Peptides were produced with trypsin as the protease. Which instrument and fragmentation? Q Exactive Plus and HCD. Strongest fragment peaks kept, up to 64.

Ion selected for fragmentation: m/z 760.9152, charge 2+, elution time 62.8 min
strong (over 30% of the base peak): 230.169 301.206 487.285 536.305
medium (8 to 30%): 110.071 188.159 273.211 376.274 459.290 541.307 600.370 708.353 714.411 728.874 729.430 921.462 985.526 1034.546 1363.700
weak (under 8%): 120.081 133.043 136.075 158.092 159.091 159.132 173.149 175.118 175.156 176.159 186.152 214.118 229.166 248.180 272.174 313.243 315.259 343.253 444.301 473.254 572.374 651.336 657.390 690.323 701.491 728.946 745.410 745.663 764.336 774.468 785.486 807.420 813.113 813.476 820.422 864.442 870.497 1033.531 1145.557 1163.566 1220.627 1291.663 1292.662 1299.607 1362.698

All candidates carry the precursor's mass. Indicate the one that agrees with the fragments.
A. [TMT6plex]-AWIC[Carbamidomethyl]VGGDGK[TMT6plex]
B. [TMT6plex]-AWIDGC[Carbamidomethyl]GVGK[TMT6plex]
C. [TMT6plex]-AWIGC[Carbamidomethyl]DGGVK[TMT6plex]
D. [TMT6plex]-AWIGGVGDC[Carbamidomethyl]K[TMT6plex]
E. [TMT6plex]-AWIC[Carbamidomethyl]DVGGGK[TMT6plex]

Answer: D

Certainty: very strong, 99%
Peak identities:
376.274 y1
536.305 y2
651.336 y3
708.353 y4
807.420 y5
864.442 y6
921.462 y7
1034.546 y8
1220.627 y9
301.206 b1
487.285 b2
600.370 b3
657.390 b4
714.411 b5
813.476 b6
870.497 b7
985.526 b8
1145.557 b9
273.211 a1
459.290 a2
572.374 a3
785.486 a6
214.118 int(GGV)
133.043 imm. C(cam)
159.091 imm. W
230.169 whole tag